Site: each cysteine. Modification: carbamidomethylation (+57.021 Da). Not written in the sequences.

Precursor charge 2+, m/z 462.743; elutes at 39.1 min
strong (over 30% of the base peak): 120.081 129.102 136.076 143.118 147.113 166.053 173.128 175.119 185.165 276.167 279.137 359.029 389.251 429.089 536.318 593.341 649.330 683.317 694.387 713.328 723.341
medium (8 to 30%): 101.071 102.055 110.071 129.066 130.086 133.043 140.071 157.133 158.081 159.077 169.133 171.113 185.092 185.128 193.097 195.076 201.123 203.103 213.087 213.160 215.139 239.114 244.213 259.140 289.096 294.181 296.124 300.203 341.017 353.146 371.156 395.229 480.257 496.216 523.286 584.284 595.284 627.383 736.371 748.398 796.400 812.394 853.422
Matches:
1. ETTGFITR	firm
PTMs: none
Theoretical neutral mass: 923.4712 Da
Intensity explained: 26%
Taxon: Entamoeba histolytica
Precursor neutral mass: 923.471 Da
Residues whose order the peaks leave open: E1-T2
Matched peaks:
593.34: y5
694.39: y6
389.25: y3
120.08: immonium F
276.17: y2
175.12: y1
536.32: y4
102.06: a1
203.10: a2
213.09: b2-H2O
259.14: y2-NH3
371.16: b4-H2O

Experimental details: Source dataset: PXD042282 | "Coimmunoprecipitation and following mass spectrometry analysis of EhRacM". The specimen is from Entamoeba histolytica HM-1:IMSS. Digestion was done with trypsin. Measurements were performed with Orbitrap Fusion Lumos as the instrument.